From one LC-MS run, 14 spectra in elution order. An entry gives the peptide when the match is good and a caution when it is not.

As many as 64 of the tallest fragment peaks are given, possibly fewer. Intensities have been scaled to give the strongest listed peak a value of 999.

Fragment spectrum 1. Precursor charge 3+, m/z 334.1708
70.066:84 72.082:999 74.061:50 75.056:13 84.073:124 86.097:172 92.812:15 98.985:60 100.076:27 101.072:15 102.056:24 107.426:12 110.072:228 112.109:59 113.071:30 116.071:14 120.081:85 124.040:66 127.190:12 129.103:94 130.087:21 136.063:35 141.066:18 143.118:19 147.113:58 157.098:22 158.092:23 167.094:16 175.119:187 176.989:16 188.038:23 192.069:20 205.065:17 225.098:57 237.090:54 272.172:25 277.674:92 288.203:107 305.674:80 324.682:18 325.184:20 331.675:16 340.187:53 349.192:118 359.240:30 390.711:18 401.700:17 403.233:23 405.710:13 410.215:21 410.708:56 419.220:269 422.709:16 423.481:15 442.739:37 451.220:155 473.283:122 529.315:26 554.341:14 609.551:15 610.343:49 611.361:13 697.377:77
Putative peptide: VGM(ox)SHNAIR
Match confidence: almost certain
Other candidates: none
Assigned peaks: imm(V) = 72.082; y8-CH4SO++ = 419.220; imm(H) = 110.072; y1 = 175.119; imm(L/I) = 86.097; y8++ = 451.220; y4 = 473.283; y6++ = 349.192; y2 = 288.203; a2 = 129.103; y5++ = 305.674; y6 = 697.377; internal-SH = 225.098; y6-H2O++ = 340.187; y5 = 610.343; y3 = 359.240; y1-NH3 = 158.092; b2 = 157.098; y7-CH4SO++ = 390.711; internal-GM(ox) = 205.065; y7++ = 422.709

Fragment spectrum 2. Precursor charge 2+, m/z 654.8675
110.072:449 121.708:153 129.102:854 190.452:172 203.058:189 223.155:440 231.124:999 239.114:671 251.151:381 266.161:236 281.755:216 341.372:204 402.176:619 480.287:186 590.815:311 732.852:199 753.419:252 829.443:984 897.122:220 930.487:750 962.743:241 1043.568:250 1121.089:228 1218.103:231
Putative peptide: KHITPLQEQSK
Match confidence: highly likely
Other candidates: none
Assigned peaks: y7 = 829.443; y1-H2O = 129.102; y8 = 930.487; imm(H) = 110.072; y10++ = 590.815; y9 = 1043.568; b2 = 266.161; b4 = 480.287

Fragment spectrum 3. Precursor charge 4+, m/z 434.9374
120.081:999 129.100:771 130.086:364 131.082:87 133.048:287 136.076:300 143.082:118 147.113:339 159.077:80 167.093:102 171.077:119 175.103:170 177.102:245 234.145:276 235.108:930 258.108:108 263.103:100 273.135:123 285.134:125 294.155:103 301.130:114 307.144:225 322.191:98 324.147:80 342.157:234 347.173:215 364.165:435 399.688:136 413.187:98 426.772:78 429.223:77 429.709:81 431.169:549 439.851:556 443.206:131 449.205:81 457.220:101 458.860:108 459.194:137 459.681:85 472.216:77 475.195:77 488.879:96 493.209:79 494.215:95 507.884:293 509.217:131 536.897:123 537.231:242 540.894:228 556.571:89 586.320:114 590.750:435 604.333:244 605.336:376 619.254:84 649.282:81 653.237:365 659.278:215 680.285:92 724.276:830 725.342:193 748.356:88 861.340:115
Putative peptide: no reliable match

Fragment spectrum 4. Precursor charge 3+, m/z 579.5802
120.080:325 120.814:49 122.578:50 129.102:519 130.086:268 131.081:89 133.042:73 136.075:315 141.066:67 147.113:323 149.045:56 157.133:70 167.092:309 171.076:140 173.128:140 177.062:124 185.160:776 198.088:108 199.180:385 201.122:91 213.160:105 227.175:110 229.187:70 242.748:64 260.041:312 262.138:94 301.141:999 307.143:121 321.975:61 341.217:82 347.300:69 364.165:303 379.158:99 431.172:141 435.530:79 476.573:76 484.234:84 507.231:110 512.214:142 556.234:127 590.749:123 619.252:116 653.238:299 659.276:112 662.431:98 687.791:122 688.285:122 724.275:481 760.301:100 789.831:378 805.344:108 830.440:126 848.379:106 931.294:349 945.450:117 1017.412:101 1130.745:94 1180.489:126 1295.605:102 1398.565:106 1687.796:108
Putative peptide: ASGFH(cam)YGVHAC(cam)EGC(cam)K
Match confidence: more likely than not
Other candidates: none
Assigned peaks: y1-H2O = 129.102; y6 = 724.275; y13++ = 789.831; imm(F) = 120.080; y1 = 147.113; imm(Y) = 136.075; y3 = 364.165; y5 = 653.238; y1-NH3 = 130.086; y7++ = 431.172; y10 = 1180.489; y10++ = 590.749; y11++ = 687.791; y2 = 307.143; b9++ = 507.231; b3-H2O = 198.088; a2 = 131.081; imm(C(cam)) = 133.042; b2-H2O = 141.066

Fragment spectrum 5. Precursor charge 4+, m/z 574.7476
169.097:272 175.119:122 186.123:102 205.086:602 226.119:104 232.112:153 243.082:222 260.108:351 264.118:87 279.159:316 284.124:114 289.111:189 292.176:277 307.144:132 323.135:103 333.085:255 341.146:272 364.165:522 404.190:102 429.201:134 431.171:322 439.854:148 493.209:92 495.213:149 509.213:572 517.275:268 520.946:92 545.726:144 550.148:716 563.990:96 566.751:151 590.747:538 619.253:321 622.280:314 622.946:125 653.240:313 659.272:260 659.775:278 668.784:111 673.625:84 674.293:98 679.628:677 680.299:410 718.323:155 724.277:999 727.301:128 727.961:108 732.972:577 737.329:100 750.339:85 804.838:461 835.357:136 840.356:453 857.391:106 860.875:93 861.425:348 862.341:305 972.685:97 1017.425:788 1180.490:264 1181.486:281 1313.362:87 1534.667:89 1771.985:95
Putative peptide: VC(cam)GDK(cam)ASGFHYGVHAC(cam)EGC(cam)K
Match confidence: about even
Other candidates: VC(cam)GD(cam)KASGFHYGVHAC(cam)EGC(cam)K, less likely
Assigned peaks, taking the likeliest candidate: y6 = 724.277; y9 = 1017.425; y18+++ = 679.628; y19+++ = 732.972; y9++ = 509.213; y10++ = 590.747; y3 = 364.165; y14++ = 804.838; y15++ = 840.356; b2 = 260.108; y7++ = 431.171; y16+++ = 622.280; y5 = 653.240; y10 M+1 = 1181.486; y11++ M+1 = 659.775; y10 = 1180.490; y11++ = 659.272; internal-C(cam)GD = 333.085; b13++ = 718.323; a2 = 232.112; y11+++ = 439.854; y2 = 307.144; y4 = 493.209

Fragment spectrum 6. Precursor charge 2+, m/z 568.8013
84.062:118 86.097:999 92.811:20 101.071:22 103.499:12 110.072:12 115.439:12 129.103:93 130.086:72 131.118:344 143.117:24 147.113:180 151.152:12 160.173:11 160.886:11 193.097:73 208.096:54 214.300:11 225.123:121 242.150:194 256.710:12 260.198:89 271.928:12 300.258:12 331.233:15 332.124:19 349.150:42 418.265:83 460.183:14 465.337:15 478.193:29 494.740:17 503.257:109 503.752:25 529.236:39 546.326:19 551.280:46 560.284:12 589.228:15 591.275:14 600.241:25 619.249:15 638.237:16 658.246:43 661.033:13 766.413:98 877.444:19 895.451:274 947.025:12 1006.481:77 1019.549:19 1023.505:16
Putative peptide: LQE(cam)YQSAIK
Match confidence: less likely
Other candidates: none
Assigned peaks: imm(L/I) = 86.097; y7 = 895.451; b2 = 242.150; y1 = 147.113; b2-NH3 = 225.123; y8-H2O++ = 503.257; y1-H2O = 129.103; y2 = 260.198; y4 = 418.265; y8-NH3 = 1006.481; y1-NH3 = 130.086; internal-QE(cam)Y = 478.193; y8-NH3++ = 503.752; imm(Q) = 101.071; y7-H2O = 877.444; y5 = 546.326; y8 = 1023.505; y3 = 331.233; internal-QE(cam)Y-H2O = 460.183; b4 = 591.275; prec-NH3++ = 560.284

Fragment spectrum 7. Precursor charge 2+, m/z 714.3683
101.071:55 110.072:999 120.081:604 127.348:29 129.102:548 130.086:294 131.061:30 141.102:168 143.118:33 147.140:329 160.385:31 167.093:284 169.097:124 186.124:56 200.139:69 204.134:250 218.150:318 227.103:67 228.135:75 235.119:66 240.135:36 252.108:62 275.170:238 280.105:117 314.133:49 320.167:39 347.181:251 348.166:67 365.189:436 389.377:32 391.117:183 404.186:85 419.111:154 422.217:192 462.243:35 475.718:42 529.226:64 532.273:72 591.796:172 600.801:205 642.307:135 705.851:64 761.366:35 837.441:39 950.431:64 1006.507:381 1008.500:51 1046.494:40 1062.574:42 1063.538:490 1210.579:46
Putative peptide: unassigned

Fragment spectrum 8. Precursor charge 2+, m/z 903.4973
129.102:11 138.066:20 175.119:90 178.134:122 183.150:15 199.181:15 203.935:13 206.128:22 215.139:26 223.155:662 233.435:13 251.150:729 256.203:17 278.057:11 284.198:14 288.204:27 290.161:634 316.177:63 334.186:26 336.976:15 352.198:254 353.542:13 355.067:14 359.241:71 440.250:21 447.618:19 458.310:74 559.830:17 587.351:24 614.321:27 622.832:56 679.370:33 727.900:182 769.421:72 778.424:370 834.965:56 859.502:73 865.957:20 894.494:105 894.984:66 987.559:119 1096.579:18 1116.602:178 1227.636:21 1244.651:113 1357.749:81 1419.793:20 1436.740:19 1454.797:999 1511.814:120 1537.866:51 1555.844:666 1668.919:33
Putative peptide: HITPLQEQSK(cam)EVAIR
Match confidence: more likely than not
Other candidates: none
Assigned peaks: y12 = 1454.797; b2 = 251.150; y13 = 1555.844; a2 = 223.155; y13++ = 778.424; b3 = 352.198; y12++ = 727.900; y9 = 1116.602; y8 = 987.559; y10 = 1244.651; prec-H2O++ = 894.494; y1 = 175.119; y11 = 1357.749; y4 = 458.310; y7 = 859.502; y13-H2O++ = 769.421; y3 = 359.241; prec-NH3++ = 894.984; y10++ = 622.832; y14++ = 834.965; y14 = 1668.919; y11++ = 679.370; y10-NH3++ = 614.321; y2 = 288.204; b3-H2O = 334.186; internal-IT = 215.139; y5 = 587.351; y10-NH3 = 1227.636; internal-TPLQ = 440.250; internal-VAI = 284.198

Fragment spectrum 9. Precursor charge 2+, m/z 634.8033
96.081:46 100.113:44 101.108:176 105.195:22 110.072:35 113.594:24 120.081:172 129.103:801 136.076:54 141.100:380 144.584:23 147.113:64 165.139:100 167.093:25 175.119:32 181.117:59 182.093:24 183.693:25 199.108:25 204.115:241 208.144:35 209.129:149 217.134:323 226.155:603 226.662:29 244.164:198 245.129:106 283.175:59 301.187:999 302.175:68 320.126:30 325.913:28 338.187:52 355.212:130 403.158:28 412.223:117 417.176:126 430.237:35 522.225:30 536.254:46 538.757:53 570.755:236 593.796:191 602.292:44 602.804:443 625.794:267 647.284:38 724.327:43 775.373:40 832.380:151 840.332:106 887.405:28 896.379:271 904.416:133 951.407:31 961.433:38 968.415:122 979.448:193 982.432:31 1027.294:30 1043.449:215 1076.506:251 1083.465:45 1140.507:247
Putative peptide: no peptide assigned

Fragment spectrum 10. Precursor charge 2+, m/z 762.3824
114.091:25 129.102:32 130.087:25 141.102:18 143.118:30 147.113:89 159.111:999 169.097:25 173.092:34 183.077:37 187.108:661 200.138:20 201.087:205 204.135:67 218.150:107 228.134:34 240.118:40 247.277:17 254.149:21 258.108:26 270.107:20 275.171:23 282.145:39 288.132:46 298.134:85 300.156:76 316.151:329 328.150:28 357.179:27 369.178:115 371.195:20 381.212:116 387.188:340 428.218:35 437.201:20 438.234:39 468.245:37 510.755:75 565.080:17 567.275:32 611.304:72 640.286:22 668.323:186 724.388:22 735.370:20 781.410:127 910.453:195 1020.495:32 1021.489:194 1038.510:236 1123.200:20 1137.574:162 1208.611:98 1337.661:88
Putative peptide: SVEAVQEITE(cam)YAK
Match confidence: more likely than not
Other candidates: none
Assigned peaks: a2 = 159.111; b2 = 187.108; b4 = 387.188; b3 = 316.151; y8 = 1038.510; internal-EA = 201.087; y7 = 910.453; y8-NH3 = 1021.489; y5 = 668.323; y9 = 1137.574; y6 = 781.410; y3 = 381.212; b4-H2O = 369.178; y2 = 218.150; y10 = 1208.611; y1 = 147.113; y11 = 1337.661; internal-VEA = 300.156; y8-H2O++ = 510.755; internal-VEA-H2O = 282.145; b5-H2O = 468.245; internal-EA-H2O = 183.077; internal-EA-CO = 173.092; internal-VQ = 228.134; y8-H2O = 1020.495; y4 = 567.275; y1-H2O = 129.102; internal-VQE = 357.179; internal-QE = 258.108; y1-NH3 = 130.087; b2-H2O = 169.097; internal-QEI = 371.195; y2-H2O = 200.138

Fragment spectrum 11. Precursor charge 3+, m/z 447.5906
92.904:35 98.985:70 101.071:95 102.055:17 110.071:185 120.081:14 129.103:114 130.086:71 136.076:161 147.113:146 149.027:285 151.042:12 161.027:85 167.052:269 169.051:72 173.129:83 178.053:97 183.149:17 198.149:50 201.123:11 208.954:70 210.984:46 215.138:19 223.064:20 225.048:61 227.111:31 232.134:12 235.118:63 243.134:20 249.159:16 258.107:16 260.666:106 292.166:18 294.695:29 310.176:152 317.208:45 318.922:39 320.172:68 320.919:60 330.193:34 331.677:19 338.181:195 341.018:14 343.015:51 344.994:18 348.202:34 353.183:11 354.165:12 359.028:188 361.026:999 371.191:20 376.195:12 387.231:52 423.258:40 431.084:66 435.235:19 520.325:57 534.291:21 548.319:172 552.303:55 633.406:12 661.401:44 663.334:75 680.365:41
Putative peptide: SLHPLLQEIYK
Match confidence: almost certain
Other candidates: none
Assigned peaks: b3 = 338.181; imm(H) = 110.071; b5 = 548.319; imm(Y) = 136.076; y2 = 310.176; y1 = 147.113; y1-H2O = 129.103; imm(Q) = 101.071; a2 = 173.129; y5-NH3 = 663.334; y1-NH3 = 130.086; b3-H2O = 320.172; a5 = 520.325; y4 = 552.303; b6 = 661.401; y5 = 680.365; y3 = 423.258; internal-LHP = 348.202; y4-H2O = 534.291; internal-LQE = 371.191; b4 = 435.235; y5-H2O++ = 331.677; y2-H2O = 292.166; imm(E) = 102.055; a6 = 633.406; b2 = 201.123; internal-LQE-H2O = 353.183

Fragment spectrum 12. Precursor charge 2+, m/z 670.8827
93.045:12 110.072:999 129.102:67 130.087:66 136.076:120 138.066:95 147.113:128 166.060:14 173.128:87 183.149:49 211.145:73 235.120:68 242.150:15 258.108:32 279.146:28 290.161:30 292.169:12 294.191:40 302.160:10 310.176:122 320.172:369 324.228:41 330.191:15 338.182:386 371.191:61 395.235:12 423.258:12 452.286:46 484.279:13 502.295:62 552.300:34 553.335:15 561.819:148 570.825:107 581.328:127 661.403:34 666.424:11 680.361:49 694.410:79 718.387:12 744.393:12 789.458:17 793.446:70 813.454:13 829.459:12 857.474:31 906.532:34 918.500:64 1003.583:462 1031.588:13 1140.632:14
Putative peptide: SLHPLLQEIYK
Match confidence: almost certain
Other candidates: none
Assigned peaks: imm(H) = 110.072; y8 = 1003.583; b3 = 338.182; b3-H2O = 320.172; y9-H2O++ = 561.819; y1 = 147.113; internal-PLLQE = 581.328; y2 = 310.176; imm(Y) = 136.076; y9++ = 570.825; a2 = 173.128; internal-PLLQEI = 694.410; internal-PL = 211.145; y6 = 793.446; internal-HP = 235.120; y1-H2O = 129.102; y1-NH3 = 130.087; b8 = 918.500; y8++ = 502.295; internal-LQE = 371.191; internal-PL-CO = 183.149; y5 = 680.361; internal-PLLQ = 452.286; internal-PLL = 324.228; y7 = 906.532; b6 = 661.403; y4 = 552.300; internal-QE = 258.108; b7 = 789.458; internal-LQ = 242.150; y9 = 1140.632; internal-LLQE = 484.279; b9 = 1031.588; b7++ = 395.235; y3 = 423.258

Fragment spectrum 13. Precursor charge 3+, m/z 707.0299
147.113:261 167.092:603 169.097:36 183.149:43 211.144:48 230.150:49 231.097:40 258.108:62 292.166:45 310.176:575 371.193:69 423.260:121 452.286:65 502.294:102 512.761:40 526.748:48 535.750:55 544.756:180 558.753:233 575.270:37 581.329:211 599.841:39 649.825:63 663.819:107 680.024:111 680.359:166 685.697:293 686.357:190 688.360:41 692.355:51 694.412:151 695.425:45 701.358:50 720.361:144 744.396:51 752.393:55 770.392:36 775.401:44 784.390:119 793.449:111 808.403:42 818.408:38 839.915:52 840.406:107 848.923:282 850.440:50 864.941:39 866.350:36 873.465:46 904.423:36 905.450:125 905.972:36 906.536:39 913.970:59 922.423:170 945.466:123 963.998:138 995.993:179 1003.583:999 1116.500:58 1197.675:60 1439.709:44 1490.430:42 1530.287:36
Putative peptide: KTETDM(ox)SLH(cam)PLLQEIYK
Match confidence: highly likely
Other candidates: none
Assigned peaks: y8 = 1003.583; y2 = 310.176; prec-CH4SO+++ = 685.697; b14++ = 848.923; y1 = 147.113; b9++ = 558.753; internal-PLLQE = 581.329; y16++ = 995.993; b8 = 922.423; y5 = 680.359; internal-PLLQEI = 694.412; b12++ = 720.361; y16-CH4SO++ = 963.998; b15++ = 905.450; y15++ = 945.466; y3 = 423.260; b13++ = 784.390; y6 = 793.449; b11++ = 663.819; b14-NH3++ = 840.406; y8++ = 502.294; internal-LQE = 371.193; internal-PLLQ = 452.286; internal-QE = 258.108; y9 = 1197.675; b9 = 1116.500; b14-H2O++ = 839.915; prec-NH3+++ = 701.358; b2 = 230.150; internal-PL = 211.144; y2-H2O = 292.166; b13-H2O++ = 775.401; b12 = 1439.709; internal-PL-CO = 183.149; internal-TE = 231.097; y7 = 906.536; b5 = 575.270; b8-H2O = 904.423

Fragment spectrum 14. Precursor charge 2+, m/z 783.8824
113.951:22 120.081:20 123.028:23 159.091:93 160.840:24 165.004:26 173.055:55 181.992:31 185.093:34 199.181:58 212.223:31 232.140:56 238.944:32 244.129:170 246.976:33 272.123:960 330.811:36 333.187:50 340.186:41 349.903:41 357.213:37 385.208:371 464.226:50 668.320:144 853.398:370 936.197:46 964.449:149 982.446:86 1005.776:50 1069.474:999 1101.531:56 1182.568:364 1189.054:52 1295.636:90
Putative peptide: no reliable match

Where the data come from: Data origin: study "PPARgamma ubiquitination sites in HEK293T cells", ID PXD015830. Biological source: Homo sapiens. The study examines how the aryl hydrocarbon receptor acts as substrate receptor of the CUL4B E3 ubiquitin ligase to target PPARgamma for degradation. Gel bands of PPARgamma from HEK293T cells were analysed by LC-MS/MS to map its ubiquitination sites. Conditions of this sample: strain: HEK293T. The digestion used trypsin. The instrument in this experiment was Q Exactive.